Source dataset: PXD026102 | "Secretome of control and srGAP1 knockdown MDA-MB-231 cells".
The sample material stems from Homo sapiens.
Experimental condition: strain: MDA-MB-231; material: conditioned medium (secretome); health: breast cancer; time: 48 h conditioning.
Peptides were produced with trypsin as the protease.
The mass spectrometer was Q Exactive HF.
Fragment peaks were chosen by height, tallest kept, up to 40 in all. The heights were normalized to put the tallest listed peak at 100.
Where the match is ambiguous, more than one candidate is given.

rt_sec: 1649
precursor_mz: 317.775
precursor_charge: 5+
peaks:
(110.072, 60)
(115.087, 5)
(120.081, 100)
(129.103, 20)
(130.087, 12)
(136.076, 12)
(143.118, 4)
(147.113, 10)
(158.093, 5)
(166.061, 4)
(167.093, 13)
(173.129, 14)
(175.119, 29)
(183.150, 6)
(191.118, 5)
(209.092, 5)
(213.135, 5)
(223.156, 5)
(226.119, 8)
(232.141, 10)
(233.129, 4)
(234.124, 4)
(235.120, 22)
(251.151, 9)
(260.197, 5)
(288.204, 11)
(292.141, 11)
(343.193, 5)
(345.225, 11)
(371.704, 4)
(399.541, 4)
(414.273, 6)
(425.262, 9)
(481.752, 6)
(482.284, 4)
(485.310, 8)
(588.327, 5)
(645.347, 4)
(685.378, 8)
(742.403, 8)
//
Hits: no peptide assigned